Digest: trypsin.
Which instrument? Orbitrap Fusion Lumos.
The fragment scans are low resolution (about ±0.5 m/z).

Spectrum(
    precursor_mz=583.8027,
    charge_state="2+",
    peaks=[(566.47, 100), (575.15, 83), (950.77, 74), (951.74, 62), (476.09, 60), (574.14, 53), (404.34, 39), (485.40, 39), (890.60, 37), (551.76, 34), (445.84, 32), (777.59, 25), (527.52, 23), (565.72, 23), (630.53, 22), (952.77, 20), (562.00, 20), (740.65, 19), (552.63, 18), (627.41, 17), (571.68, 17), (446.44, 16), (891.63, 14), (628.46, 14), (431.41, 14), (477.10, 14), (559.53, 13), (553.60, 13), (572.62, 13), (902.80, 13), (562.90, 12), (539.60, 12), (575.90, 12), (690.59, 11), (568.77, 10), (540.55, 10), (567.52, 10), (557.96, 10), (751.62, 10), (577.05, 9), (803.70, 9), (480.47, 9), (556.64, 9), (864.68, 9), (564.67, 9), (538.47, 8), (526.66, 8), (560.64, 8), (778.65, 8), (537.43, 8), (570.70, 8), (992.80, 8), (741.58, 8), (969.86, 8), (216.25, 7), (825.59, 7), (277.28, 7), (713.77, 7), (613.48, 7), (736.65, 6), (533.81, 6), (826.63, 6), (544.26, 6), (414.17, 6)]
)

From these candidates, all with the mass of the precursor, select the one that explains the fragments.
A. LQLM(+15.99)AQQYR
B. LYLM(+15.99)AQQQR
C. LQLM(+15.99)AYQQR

B, which is LYLM(+15.99)AQQQR. b and y ions matched: 2 for A, 12 for B and 5 for C.

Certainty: very strong, 99%
Peak annotations: 277.28 -> b(2); 431.41 -> y(3); 445.84 -> y(7)^2+; 527.52 -> y(8)^2+; 537.43 -> b(4); 559.53 -> y(4); 575.15 -> precursor-H2O^2+; 613.48 -> y(5)-NH3; 630.53 -> y(5); 736.65 -> b(6); 777.59 -> y(6); 778.65 -> y(6) isotope; 864.68 -> b(7); 890.60 -> y(7); 891.63 -> y(7) isotope; 992.80 -> b(8)